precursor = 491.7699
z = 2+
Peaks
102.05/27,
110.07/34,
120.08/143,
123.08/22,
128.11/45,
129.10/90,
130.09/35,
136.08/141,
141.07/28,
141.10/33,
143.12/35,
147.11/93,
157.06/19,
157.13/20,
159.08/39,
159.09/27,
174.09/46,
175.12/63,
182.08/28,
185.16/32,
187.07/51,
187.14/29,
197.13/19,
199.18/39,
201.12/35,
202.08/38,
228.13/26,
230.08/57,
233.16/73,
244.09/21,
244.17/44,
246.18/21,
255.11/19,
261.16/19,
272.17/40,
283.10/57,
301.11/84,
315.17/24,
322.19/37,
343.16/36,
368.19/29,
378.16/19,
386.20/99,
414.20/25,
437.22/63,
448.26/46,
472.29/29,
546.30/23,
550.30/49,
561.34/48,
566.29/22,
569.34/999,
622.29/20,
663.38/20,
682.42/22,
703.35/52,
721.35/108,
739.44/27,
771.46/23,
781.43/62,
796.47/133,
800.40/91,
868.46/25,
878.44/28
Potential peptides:
  ADGGLPSLPR (0.99)
Calculated monoisotopic mass: 981.5243 Da
Precursor error: +0.9 ppm
Share of listed intensity explained: 48%
Bonds covered: 7 of 9
Order not shown by the fragments: A1-D2, S7-L8
Peak identities:
175.12	y(1)
272.17	y(2)
472.29	y(4)
569.34	y(5)
682.42	y(6)
739.44	y(7)
796.47	y(8)
187.07	b(2)
244.09	b(3)
301.11	b(4)
414.20	b(5)
283.10	b(4)-H2O
159.08	a(2)
386.20	a(5)
201.12	internal SL
228.13	internal GGL
230.08	internal DGG
343.16	internal DGGL

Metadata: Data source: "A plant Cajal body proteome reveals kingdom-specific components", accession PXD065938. Organism(s): Nicotiana benthamiana. Conditions of this sample: material: leaf nuclear fractions and isolated Cajal bodies; extract: fluorescence-activated sorted nuclei and particles, crosslink reversed; method: label-free, Orbitrap Exploris 480, top20 HCD; pooled peak list. Proteolysis was carried out with trypsin. These are deconvoluted peaks, so an ion of higher charge, the precursor included, can appear at its 1+ m/z.